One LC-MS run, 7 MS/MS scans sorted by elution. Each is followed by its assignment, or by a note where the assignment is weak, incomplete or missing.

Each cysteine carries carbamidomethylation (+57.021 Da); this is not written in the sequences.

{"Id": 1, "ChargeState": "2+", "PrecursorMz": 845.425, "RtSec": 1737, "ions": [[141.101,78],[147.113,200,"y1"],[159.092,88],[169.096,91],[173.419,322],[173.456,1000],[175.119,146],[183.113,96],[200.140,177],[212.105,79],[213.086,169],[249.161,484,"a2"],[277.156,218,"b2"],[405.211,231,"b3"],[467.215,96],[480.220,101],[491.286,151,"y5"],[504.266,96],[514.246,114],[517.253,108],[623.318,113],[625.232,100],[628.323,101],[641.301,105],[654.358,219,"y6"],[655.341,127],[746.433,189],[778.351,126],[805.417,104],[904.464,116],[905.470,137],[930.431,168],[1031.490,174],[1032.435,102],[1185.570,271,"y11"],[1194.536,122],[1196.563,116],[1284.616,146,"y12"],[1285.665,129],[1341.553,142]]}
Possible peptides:
  YLQVSTDEVYGSLSK picked at isotope +1, probability 90%
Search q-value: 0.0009 | Residues the ladder does not order: Y1-L2, S5-V9, G11-S14

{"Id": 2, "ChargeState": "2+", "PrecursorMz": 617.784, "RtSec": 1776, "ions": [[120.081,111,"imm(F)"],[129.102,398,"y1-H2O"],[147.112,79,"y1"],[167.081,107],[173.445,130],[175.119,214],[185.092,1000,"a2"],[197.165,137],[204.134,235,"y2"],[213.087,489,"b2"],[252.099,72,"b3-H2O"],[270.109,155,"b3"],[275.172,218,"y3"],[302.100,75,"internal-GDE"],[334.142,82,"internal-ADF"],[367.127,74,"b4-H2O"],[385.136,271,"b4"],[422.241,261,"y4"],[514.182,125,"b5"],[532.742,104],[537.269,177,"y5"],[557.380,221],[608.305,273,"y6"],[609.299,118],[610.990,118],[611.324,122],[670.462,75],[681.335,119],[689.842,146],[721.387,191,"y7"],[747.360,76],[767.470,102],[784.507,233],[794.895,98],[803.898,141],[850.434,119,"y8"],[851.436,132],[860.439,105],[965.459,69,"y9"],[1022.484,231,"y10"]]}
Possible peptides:
  [Delta:H(2)C(2)]-DAGDELADFAGK, probability 85%
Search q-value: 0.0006 | Residues the ladder does not order: D1-A2

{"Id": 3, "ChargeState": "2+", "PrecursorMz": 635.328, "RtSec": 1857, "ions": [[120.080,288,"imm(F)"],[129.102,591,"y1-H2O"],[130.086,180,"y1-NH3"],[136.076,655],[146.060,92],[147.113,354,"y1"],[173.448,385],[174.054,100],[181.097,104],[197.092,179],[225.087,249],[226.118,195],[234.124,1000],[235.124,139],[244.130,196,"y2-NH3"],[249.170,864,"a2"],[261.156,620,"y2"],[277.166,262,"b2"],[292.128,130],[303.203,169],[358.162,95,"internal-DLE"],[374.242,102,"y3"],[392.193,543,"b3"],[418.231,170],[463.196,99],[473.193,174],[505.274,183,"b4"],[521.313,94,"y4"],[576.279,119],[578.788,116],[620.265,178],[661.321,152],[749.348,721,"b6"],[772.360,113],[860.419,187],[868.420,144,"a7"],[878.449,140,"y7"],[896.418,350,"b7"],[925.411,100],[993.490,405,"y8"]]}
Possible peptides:
  [Delta:H(2)C(2)]-IHDLEDFINK, probability 85%
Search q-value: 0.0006 | Residues the ladder does not order: I1-H2, E5-D6

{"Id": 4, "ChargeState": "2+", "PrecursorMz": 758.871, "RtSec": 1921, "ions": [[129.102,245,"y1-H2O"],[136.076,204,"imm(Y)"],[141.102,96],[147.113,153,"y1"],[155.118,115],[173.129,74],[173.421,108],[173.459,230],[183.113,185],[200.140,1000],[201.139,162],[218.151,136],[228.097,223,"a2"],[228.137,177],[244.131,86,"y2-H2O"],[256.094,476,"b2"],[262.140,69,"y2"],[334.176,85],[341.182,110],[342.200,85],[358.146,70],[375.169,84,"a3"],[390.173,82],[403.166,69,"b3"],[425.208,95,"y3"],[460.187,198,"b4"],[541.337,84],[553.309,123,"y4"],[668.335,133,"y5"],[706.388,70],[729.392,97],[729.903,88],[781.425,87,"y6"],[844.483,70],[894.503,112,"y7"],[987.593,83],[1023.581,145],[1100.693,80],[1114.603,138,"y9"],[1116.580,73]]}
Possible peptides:
  [Delta:H(2)C(2)]-NDFGYLIDKYDK, probability 45%
  [Delta:H(2)C(2)]-NDFGYIIDKYDK, probability 45%
These differ only by I and L, which have the same mass.

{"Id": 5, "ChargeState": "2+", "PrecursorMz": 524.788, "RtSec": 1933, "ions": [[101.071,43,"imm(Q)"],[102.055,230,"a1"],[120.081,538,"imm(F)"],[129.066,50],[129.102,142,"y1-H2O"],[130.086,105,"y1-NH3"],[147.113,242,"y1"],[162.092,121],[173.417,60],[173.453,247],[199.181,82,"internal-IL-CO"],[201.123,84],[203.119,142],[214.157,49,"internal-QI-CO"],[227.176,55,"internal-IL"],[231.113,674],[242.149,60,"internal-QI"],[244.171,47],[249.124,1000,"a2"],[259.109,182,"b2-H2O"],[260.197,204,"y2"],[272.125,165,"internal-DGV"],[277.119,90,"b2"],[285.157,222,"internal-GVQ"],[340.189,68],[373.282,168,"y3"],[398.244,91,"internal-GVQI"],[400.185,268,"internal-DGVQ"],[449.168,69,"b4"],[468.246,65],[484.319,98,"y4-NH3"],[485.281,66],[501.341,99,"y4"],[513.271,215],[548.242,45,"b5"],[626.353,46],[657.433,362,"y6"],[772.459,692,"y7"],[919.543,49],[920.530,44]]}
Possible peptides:
  [Acetyl]-SFDGVQILK, probability 90%
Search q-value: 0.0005 | Residues the ladder does not order: S1-F2

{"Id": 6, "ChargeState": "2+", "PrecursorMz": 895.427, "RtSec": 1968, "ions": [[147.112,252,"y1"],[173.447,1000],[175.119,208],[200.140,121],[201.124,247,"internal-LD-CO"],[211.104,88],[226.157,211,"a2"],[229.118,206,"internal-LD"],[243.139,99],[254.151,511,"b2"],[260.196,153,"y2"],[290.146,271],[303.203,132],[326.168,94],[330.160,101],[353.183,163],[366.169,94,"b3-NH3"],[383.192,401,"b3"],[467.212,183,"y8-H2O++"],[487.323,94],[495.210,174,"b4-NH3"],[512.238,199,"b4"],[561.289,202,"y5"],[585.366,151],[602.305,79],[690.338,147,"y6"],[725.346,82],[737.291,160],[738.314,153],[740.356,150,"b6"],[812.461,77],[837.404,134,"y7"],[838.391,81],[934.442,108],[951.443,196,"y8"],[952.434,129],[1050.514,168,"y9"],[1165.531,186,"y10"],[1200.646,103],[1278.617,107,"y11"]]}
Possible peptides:
  [Delta:H(2)C(2)]-INEELDVNFEGEDLK, probability 85%
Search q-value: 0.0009 | Residues the ladder does not order: I1-N2, G11-D13

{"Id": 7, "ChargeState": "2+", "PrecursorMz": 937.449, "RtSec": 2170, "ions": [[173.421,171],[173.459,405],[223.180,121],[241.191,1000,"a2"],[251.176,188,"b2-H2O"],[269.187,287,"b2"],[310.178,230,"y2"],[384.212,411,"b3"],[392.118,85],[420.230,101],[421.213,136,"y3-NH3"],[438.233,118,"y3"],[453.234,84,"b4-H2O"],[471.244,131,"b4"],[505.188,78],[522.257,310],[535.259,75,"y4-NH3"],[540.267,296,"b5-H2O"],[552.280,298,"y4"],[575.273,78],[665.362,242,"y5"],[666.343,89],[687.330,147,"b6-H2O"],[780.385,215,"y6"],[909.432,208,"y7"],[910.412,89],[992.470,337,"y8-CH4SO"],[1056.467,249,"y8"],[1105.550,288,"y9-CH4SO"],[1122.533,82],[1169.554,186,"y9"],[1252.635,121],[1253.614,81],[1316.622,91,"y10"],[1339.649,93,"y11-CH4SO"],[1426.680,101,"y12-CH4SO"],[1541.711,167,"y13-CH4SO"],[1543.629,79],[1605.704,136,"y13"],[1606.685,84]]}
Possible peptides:
  [Acetyl]-LIDSSFIM[Oxidation]EDLNQYK, probability 85%
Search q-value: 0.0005 | Residues the ladder does not order: L1-I2, Y14-K15

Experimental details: Sample species: Fusobacterium nucleatum subsp. nucleatum ATCC 23726. Experimental condition: strain: ATCC 23726. Digestion: trypsin. The instrument was Orbitrap Fusion, and the fragmentation method was HCD.